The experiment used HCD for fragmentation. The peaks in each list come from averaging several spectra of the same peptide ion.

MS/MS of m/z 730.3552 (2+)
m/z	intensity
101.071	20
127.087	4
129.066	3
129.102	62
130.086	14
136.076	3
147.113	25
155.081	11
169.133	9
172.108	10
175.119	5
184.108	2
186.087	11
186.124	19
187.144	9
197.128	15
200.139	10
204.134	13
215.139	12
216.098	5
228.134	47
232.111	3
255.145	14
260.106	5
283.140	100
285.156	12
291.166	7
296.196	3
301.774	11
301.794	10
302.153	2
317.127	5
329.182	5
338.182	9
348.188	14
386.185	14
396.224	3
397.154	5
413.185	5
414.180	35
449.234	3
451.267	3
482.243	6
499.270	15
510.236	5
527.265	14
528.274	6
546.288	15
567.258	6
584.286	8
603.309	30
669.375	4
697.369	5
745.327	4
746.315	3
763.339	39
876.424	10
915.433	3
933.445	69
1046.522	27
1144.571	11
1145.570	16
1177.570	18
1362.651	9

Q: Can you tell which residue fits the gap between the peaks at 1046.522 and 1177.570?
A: The gap is 131.048, which matches methionine (M), residue mass 131.040.

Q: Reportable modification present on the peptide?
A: Yes, carbamidomethylation on C8.

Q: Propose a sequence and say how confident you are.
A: {"PGQMLGIC(cam)GPTGSGK": "firm"}

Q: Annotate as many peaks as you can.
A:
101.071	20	imm(Q)
127.087	4	a2
129.066	3	unassigned
129.102	62	y1-18
130.086	14	y1-17
136.076	3	unassigned
147.113	25	y1
155.081	11	b2
169.133	9	unassigned
172.108	10	unassigned
175.119	5	unassigned
184.108	2	unassigned
186.087	11	GQ internal
186.124	19	y2-18
187.144	9	unassigned
197.128	15	unassigned
200.139	10	unassigned
204.134	13	y2
215.139	12	unassigned
216.098	5	unassigned
228.134	47	unassigned
232.111	3	QM-28 internal
255.145	14	a3
260.106	5	QM internal
283.140	100	b3
285.156	12	unassigned
291.166	7	y3
296.196	3	unassigned
301.774	11	unassigned
301.794	10	unassigned
302.153	2	MLG internal
317.127	5	GQM internal
329.182	5	unassigned
338.182	9	unassigned
348.188	14	y4
386.185	14	a4
396.224	3	unassigned
397.154	5	b4-17
413.185	5	unassigned
414.180	35	b4
449.234	3	y5
451.267	3	unassigned
482.243	6	unassigned
499.270	15	a5
510.236	5	b5-17
527.265	14	b5
528.274	6	y6-18
546.288	15	y6
567.258	6	b6-17
584.286	8	b6
603.309	30	y7
669.375	4	a7
697.369	5	b7
745.327	4	y8-18
746.315	3	y8-17
763.339	39	y8
876.424	10	y9
915.433	3	y10-18
933.445	69	y10
1046.522	27	y11
1144.571	11	unassigned
1145.570	16	unassigned
1177.570	18	y12
1362.651	9	y14

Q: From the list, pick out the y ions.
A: y1, y2, y3, y4, y5, y6, y7, y8, y9, y10, y11, y12 and y14.